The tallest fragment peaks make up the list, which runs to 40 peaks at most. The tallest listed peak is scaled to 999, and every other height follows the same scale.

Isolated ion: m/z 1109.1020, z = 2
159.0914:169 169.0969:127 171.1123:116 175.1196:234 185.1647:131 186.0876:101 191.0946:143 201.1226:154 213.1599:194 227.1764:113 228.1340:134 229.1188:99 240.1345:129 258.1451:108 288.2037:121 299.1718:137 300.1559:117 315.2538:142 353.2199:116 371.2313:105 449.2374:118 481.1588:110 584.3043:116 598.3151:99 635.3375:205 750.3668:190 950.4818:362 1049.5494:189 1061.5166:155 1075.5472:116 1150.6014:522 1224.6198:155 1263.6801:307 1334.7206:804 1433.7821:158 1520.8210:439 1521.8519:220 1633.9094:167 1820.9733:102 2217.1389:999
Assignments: 449.2374 [y5] | 635.3375 [y7 +SV] | 750.3668 [y8 +D] | 950.4818 [y10 +TV] | 1049.5494 [y11 +V] | 1150.6014 [y12 +T] | 1263.6801 [y13 +L] | 1334.7206 [y14 +A] | 1433.7821 [y15 +V] | 1520.8210 [y16 +S] | 1633.9094 [y17 +I] | 213.1599 [b2 +VL] | 584.3043 [b6] | 201.1226 [y2-NH3] | 185.1647 [a2] | 171.1123 [internal LG] | 186.0876 [internal GQ] | 240.1345 [internal SVA-H2O] | 258.1451 [internal SVA] | 299.1718 [internal LGQ] | 300.1559 [internal GEI] | 371.2313 [internal ISVA]
Candidates, best first:
- VLGQGEISVALTVTVDSVSGSAK (99%)
Theoretical neutral mass: 2216.1900 Da
Bonds covered: 12 of 22
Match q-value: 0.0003
Measured neutral mass: 2216.189 Da

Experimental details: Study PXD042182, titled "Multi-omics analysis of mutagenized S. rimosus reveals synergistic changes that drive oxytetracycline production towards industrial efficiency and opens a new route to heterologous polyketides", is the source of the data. The origin of the sample is Streptomyces rimosus subsp. rimosus. Multi-omics comparison of wild-type Streptomyces rimosus with a classical-mutagenesis oxytetracycline hyperproducer, and a derivative in which the oxytetracycline cluster was deleted, grown in mannitol minimal medium. Label-free proteomes were taken during the oxytetracycline production phase (24 h) in biological triplicates. The runs here are MaxQuant peak-list partitions that each contain spectra from all samples. Conditions of this sample: material: cells. Proteolytic enzyme: trypsin. Recorded on Q Exactive HF. Processing: isotope clusters collapsed and converted to charge 1; other peaks left as measured.